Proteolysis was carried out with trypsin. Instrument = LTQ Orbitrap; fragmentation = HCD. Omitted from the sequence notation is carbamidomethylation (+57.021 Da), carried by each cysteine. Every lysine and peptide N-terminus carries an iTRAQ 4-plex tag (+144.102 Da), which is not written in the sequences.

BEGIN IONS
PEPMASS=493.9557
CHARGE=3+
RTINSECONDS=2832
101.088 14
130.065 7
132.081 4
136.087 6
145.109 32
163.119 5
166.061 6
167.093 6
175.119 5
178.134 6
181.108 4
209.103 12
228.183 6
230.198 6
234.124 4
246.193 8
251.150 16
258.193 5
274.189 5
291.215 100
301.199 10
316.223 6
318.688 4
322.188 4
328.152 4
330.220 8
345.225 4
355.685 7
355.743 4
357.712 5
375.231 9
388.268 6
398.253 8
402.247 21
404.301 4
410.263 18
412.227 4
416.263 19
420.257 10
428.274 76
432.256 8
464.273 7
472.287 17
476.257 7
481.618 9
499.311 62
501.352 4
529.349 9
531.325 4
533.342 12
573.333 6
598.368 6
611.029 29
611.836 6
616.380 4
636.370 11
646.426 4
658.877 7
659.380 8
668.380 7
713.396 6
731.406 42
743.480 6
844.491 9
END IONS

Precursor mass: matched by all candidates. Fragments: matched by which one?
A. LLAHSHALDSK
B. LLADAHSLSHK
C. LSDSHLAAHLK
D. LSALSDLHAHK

Choice D (LSALSDLHAHK). How many b and y ions match? 3 for A, 4 for B, 5 for C and 15 for D.

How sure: 99%
Annotated peaks: 145.109: tag ion; 181.108: int HA-CO; 209.103: int HA; 230.198: a1; 251.150: int LH; 258.193: b1; 274.189: y1-NH3; 291.215: y1; 318.688: y4 2+; 322.188: int LHA; 345.225: b2; 375.231: y5 2+; 388.268: a3; 398.253: b3-H2O; 410.263: y2-H2O; 416.263: b3; 428.274: y2; 476.257: y7 2+; 499.311: y3; 501.352: a4; 529.349: b4; 598.368: b5-H2O; 611.836: y10 2+; 616.380: b5; 636.370: y4; 713.396: b6-H2O; 731.406: b6; 844.491: b7